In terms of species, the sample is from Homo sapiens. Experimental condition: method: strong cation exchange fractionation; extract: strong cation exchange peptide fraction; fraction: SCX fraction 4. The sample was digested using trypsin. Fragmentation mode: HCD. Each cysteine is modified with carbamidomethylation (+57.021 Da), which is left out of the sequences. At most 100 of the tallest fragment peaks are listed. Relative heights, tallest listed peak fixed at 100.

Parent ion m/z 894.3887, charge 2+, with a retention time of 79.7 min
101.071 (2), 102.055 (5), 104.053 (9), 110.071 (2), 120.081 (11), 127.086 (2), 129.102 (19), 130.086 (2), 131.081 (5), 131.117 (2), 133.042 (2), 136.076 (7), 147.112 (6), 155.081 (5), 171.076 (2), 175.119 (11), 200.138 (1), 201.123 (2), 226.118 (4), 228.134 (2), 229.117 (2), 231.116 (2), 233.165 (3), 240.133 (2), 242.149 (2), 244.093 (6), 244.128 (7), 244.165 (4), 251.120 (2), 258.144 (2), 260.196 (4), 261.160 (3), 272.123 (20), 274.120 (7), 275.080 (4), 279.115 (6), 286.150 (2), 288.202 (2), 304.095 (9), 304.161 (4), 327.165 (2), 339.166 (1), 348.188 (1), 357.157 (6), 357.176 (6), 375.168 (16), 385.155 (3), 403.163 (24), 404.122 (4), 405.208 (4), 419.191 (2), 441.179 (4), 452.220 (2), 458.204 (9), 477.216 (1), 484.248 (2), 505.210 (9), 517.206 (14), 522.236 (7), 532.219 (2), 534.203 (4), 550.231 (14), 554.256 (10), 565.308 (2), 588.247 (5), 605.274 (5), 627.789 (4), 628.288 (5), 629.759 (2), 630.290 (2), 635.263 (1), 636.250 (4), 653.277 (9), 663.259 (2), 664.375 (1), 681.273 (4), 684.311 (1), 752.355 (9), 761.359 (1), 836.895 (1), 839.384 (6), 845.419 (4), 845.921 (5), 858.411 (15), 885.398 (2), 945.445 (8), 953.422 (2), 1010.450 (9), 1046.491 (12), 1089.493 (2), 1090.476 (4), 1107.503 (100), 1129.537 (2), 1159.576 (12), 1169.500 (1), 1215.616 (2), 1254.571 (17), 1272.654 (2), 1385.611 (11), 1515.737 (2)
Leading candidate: MN[+0.9840]GVMFPGNSPSYTER (prob. 99%)
Mods: deamidation on N2
Molecular formula: C76H114N20O26S2
Precursor error: -1.5 ppm
Matched intensity: 55%
Source protein: Serine/threonine-protein phosphatase 4 regulatory subunit 2 (PPP4R2, Q9NY27)
Residues: 150-165
Precursor neutral mass: 1786.763 Da
Order taken from the database: M1-G3, P11-Y13
Peak identities: 175.12 = y1+, 304.16 = y2+, 405.21 = y3+, 752.36 = y6+, 839.38 = y7+, 953.42 = y8+, 477.22 = y8++, 1010.45 = y9+, 1107.50 = y10+, 554.26 = y10++, 1254.57 = y11+, 627.79 = y11++, 1385.61 = y12+, 304.10 = b3+, 403.16 = b4+, 534.20 = b5+, 681.27 = b6+, 286.15 = y2-H2O+, 1089.49 = y10-H2O+, 1090.48 = y10-NH3+, 684.31 = y12-H2O++, 385.16 = b4-H2O+, 663.26 = b6-H2O+, 375.17 = a4+, 653.28 = a6+, 127.09 = int(PG-CO), 155.08 = int(PG), 231.12 = int(VM), 251.12 = int(MF-CO), 272.12 = int(N[+0.9840]GV), 279.12 = int(MF), 102.06 = immonium E, 104.05 = immonium M, 120.08 = immonium F, 136.08 = immonium Y, 628.29 = y11++ isotope